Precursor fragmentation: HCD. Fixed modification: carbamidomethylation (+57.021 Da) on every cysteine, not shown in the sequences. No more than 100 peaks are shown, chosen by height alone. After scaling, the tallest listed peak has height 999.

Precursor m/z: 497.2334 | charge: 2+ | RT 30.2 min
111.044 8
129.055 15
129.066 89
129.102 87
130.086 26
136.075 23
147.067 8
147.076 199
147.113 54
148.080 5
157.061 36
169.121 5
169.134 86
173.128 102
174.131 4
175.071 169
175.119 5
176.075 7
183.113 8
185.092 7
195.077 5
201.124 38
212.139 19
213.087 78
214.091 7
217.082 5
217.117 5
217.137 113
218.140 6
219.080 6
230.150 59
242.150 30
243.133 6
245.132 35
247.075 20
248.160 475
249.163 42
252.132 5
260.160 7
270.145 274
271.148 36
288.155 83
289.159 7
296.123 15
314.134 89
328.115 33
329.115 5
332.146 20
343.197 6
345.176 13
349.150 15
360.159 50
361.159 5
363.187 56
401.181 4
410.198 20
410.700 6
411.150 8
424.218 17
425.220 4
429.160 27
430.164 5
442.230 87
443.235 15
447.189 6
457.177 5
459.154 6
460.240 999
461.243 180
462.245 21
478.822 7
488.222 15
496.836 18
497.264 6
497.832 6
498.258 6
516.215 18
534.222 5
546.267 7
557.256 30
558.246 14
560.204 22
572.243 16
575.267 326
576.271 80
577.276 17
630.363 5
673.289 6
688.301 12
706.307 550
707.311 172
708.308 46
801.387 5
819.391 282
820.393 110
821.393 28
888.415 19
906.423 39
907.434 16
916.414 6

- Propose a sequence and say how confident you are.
  SSLMDPDTK - confident, 99%

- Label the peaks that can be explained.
  y1-H2O: 129.102
y1-NH3: 130.086
a2: 147.076
y1: 147.113
a2 M+1: 148.080
b2-H2O: 157.061
internal SL-CO: 173.128
internal SL-CO M+1: 174.131
b2: 175.071
b2 M+1: 176.075
internal SL-H2O: 183.113
internal DP-CO: 185.092
internal SL: 201.124
internal DP: 213.087
internal DP M+1: 214.091
internal DT: 217.082
internal LM-CO: 217.137
internal LM-CO M+1: 218.140
internal MD-CO: 219.080
y2-H2O: 230.150
internal LM: 245.132
internal MD: 247.075
y2: 248.160
y2 M+1: 249.163
a3: 260.160
b3-H2O: 270.145
b3-H2O M+1: 271.148
b3: 288.155
b3 M+1: 289.159
internal PDT-H2O: 296.123
internal PDT: 314.134
internal DPD: 328.115
internal DPD M+1: 329.115
y3-H2O: 345.176
internal LMD: 360.159
internal LMD M+1: 361.159
y3: 363.187
b4-H2O: 401.181
y7(2+): 410.198
y7(2+) M+1: 410.700
internal DPDT: 429.160
internal DPDT M+1: 430.164
y4-H2O: 442.230
y4-H2O M+1: 443.235
internal SLMD: 447.189
internal MDPD: 459.154
y4: 460.240
y4 M+1: 461.243
y4 M+2: 462.245
precursor-H2O(2+): 488.222
b5-H2O: 516.215
b5: 534.222
y5-H2O: 557.256
y5: 575.267
y5 M+1: 576.271
y5 M+2: 577.276
y6-H2O: 688.301
y6: 706.307
y6 M+1: 707.311
y6 M+2: 708.308
y7-H2O: 801.387
y7: 819.391
y7 M+1: 820.393
y7 M+2: 821.393
y8-H2O: 888.415
y8: 906.423
y8 M+1: 907.434

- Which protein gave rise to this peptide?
  Actin-related protein 2/3 complex subunit 3 (ARPC3, O15145), residues 6 to 14.